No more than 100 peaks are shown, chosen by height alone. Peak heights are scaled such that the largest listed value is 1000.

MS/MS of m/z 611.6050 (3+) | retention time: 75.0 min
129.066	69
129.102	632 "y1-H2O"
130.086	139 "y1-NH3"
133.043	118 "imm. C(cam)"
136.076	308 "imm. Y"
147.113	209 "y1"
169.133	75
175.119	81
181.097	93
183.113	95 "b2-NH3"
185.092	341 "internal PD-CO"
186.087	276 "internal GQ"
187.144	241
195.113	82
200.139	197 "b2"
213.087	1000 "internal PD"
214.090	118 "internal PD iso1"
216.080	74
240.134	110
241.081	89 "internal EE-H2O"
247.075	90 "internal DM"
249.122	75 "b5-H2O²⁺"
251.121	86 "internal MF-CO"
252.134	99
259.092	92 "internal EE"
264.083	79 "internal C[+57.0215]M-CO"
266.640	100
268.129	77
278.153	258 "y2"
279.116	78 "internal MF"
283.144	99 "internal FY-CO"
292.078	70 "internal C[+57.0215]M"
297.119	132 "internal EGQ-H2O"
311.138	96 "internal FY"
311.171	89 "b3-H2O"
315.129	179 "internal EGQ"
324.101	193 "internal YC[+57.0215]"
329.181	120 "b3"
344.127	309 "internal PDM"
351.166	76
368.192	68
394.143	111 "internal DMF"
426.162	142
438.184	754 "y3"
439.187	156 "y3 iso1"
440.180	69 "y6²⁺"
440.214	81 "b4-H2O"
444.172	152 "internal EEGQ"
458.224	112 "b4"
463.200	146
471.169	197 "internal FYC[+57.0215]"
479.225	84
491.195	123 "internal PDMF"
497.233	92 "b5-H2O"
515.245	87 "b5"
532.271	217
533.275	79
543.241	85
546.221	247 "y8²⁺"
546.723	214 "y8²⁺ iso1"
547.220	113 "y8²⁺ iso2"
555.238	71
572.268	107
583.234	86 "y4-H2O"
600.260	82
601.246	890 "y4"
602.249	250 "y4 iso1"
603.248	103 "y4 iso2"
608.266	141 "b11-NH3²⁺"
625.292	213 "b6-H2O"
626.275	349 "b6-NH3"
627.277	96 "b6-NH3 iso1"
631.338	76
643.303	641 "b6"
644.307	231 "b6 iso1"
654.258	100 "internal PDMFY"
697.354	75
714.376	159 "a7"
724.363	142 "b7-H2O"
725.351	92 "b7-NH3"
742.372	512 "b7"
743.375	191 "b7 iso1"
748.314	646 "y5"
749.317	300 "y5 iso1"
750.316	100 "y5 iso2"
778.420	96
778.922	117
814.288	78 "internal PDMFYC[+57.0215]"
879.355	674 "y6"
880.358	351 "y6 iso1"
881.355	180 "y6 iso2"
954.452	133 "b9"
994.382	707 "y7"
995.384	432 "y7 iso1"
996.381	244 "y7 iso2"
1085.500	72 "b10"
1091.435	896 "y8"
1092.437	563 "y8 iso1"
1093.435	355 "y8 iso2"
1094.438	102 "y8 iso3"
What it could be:
1. AKEEGQVPDMFYC[+57.0215]MK - almost certain
PTMs: carbamidomethylation on C13 | Elemental formula: C79H121N19O25S3 | Theoretical neutral mass: 1831.7943 Da | Mass error: -0.6 ppm | Matched intensity: 87% | Cleavages seen: 13 of 14 | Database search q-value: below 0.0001 | Measured neutral mass: 1831.793 Da | Order not shown by the fragments: A1-K2

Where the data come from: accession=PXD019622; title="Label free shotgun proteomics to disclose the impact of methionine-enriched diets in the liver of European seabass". The sample was taken from Dicentrarchus labrax. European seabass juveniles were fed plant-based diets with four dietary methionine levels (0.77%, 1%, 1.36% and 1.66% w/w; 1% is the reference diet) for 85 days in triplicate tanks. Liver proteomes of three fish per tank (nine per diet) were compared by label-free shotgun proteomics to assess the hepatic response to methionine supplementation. Sample conditions: material: liver; time: 85 days of feeding. Protease for the digest: trypsin. Measured on Q Exactive.